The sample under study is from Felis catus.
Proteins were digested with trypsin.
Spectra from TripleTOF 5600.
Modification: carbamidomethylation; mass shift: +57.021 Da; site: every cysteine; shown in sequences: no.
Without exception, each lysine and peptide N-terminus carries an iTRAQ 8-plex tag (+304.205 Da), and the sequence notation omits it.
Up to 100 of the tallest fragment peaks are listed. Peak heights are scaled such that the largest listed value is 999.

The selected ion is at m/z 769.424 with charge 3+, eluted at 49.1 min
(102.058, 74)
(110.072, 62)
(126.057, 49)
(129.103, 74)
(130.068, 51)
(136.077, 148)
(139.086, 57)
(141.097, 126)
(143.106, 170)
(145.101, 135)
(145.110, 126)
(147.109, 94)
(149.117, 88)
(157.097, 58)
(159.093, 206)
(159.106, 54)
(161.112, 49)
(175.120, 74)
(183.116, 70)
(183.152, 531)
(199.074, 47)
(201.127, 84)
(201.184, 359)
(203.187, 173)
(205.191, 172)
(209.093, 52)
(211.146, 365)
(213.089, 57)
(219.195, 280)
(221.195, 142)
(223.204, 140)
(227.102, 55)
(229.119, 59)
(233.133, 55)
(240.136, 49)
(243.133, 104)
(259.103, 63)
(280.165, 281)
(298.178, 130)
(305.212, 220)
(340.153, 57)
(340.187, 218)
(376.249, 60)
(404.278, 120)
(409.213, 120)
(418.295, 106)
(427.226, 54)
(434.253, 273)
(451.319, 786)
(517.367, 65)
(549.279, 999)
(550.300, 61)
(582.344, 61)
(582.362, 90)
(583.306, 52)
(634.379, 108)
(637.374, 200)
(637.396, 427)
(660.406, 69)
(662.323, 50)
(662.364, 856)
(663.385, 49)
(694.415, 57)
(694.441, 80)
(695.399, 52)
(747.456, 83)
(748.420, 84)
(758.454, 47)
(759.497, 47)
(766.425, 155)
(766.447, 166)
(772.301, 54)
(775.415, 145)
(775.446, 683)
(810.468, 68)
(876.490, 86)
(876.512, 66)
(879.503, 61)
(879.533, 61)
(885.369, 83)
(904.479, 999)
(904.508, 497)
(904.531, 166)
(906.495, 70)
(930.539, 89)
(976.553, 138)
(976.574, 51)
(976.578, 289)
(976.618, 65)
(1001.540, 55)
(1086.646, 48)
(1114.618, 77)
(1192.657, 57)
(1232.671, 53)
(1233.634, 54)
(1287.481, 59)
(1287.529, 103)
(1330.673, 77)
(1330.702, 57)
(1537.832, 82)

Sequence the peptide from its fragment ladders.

In neutral form, the 3+ precursor at m/z 769.424 has a mass of 2305.250 Da.

Stepping through the y ions from the C-terminus, beginning from water plus a proton (19.018):
y1 451.319: +432.301 = K(+304.21)
y2 637.396: +186.077 = W
y3 766.447: +129.051 = E
y4 879.533: +113.086 = L/I
y5 976.578: +97.045 = P
y7 1192.657: +216.079 = a gap consistent with D + T, or E + S
Step from the final y ion to the whole peptide (MH+): 1113.60 = a gap of unknown composition

The b series is read from the N-terminus and starts from a proton (1.007):
b1 434.253: +433.246 = E with the terminal +304.21
b2 549.279: +115.026 = D
b3 662.364: +113.085 = L/I
b4 775.446: +113.082 = L/I
b5 904.479: +129.033 = E
b6 1001.540: +97.061 = P
b7 1114.618: +113.078 = L/I
b9 1330.702: +216.084 = a gap consistent with D + T, or E + S

These singly charged ions give only part of the sequence: EDLLEPL[gap 216.084]PLEWK. L is written for L/I.

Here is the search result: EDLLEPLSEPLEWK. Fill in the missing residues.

Gap 216.084 -> SE (216.075)
Its calculated mass is 2305.267 Da, and the precursor gives 2305.250.

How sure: 99%
Matched peaks:
904.48	b5
549.28	b2
662.36	b3
451.32	y1
775.45	b4
637.40	y2
211.15	PL internal
976.58	y5
280.17	PLS-H2O internal
434.25	b1
305.21	whole tag
340.19	LEP internal
159.09	imm. W
766.45	y3
766.43	y10(2+)
298.18	PLS internal
634.38	a3
243.13	LE internal
876.49	a5
748.42	y3-H2O
747.46	a4
1114.62	b7
879.53	y4
879.50	y12(2+)
229.12	DL internal
1330.70	b9
1192.66	y7
227.10	EP internal
1001.54	b6
209.09	EP-H2O internal